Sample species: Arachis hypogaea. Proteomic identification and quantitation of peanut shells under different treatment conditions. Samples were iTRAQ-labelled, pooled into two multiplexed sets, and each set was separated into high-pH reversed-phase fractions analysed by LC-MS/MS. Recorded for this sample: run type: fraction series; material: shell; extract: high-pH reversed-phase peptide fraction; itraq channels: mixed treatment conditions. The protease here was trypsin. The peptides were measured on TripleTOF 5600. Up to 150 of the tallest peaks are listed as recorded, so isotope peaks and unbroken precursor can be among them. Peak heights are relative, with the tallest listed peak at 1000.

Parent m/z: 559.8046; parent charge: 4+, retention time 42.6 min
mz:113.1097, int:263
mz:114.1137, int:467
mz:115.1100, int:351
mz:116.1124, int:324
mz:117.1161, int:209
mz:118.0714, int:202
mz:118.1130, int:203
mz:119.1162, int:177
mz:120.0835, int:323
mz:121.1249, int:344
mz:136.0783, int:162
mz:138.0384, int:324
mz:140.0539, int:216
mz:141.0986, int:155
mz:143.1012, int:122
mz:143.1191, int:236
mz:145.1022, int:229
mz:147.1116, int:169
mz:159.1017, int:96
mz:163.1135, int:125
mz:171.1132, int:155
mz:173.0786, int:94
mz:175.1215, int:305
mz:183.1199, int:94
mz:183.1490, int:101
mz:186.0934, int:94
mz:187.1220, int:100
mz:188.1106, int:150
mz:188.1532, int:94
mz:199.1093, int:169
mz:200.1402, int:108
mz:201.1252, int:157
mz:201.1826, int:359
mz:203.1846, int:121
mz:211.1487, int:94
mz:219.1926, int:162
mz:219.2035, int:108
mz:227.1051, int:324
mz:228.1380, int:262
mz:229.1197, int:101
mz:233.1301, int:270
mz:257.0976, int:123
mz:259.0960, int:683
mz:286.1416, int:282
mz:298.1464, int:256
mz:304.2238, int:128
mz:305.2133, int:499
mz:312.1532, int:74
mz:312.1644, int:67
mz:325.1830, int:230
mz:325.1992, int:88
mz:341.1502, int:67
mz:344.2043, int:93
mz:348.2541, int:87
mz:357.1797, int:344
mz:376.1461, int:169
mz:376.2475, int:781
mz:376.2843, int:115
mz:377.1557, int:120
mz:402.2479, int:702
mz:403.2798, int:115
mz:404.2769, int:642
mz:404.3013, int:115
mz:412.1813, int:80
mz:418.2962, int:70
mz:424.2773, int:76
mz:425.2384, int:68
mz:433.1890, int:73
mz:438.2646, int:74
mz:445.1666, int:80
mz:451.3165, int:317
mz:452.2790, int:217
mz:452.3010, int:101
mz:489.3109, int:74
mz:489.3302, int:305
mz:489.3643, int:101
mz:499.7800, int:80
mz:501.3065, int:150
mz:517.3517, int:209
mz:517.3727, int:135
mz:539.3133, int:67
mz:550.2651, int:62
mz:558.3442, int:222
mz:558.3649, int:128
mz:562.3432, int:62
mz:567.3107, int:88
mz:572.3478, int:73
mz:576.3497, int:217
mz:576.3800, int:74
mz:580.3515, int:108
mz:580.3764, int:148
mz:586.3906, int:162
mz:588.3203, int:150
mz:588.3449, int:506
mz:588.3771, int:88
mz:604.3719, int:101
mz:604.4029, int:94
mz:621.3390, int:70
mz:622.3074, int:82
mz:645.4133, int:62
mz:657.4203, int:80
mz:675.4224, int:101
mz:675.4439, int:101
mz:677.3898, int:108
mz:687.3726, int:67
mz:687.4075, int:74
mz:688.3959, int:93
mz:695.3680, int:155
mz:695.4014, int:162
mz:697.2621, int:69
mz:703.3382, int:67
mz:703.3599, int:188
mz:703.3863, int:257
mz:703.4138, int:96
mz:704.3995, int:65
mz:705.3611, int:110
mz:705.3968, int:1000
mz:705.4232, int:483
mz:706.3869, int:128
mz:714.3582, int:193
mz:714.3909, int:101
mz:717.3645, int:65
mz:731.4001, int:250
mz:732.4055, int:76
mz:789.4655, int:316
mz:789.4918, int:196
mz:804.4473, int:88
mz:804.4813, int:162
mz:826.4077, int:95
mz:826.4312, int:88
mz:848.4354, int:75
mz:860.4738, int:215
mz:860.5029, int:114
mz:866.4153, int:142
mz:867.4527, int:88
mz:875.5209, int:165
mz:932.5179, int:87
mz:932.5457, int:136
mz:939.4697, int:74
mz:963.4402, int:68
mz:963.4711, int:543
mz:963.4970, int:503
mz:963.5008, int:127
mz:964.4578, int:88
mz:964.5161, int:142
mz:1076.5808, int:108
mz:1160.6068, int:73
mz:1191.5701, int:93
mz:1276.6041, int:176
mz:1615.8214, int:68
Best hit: (+304.21)-ALSEVAGIDLPYDSVGAVR (99%)
Modifications: an iTRAQ 8-plex tag on the N-terminus | Molecular formula: C92[13C]7H162N25[15N]O32 | Intensity explained: 32% | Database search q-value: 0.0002 | Species: Arachis hypogaea | Neutral mass: 2235.189 Da
Ion assignments: {"113.1097": "reporter", "114.1137": "reporter", "115.1100": "reporter", "116.1124": "reporter", "117.1161": "reporter", "118.1130": "reporter", "119.1162": "reporter", "136.0783": "imm Y", "175.1215": "y1", "286.1416": "internal GID", "305.2133": "intact tag", "348.2541": "a1", "357.1797": "internal EVAG", "376.2475": "b1", "402.2479": "y4", "489.3302": "b2", "501.3065": "y5", "576.3800": "b3", "588.3449": "y6", "687.4075": "b4-H2O", "703.3863": "y7", "705.3968": "b4", "804.4813": "b5", "848.4354": "y8-H2O", "875.5209": "b6", "932.5457": "b7", "963.4970": "y9", "1076.5808": "y10"}